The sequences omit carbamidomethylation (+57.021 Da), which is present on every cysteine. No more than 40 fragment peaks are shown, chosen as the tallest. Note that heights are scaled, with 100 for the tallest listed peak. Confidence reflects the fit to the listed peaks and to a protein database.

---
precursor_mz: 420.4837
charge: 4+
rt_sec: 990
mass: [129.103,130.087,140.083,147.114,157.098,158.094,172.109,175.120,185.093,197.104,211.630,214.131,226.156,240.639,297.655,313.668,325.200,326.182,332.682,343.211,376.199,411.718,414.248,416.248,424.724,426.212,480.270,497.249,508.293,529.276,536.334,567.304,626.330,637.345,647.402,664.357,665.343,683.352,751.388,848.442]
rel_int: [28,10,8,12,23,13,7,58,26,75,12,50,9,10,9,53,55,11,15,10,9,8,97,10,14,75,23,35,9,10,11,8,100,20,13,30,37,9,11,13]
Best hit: RPAPPKPSPSPSPHAR
Probability correct: 0.98
Calculated monoisotopic mass: 1677.9063 Da | Error: -0.4 ppm | Share of listed intensity explained: 29% | Bond coverage: 9 of 15 | Protein match: Zinc finger protein chinmo-like isoform X1 (LOC113493138, A0A7E5VES0)
Peak annotations: y1-NH3+ at 158.094; y1+ at 175.120; b4++ at 211.630; y4++ at 240.639; b3+ at 325.200; y6++ at 332.682; y7++ at 376.199; b8++ at 416.248; y8++ at 424.724; y4+ at 480.270; b10++ at 508.293; y5+ at 567.304; b6+ at 647.402; y6+ at 664.357; y7+ at 751.388; y8+ at 848.442

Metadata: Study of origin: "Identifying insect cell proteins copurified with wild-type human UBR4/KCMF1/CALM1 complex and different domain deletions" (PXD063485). Sampled organism(s): Trichoplusia ni. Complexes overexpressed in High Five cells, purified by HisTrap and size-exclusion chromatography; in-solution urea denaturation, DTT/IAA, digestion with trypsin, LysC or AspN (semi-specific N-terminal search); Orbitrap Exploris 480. Conditions of this sample: strain: High Five cells; material: purified recombinant human UBR4/KCMF1/CALM1 complex with copurified insect proteins; extract: HisTrap affinity and size-exclusion purification. Digestion of the proteins employed trypsin. Run on Orbitrap Exploris 480, fragmented with HCD.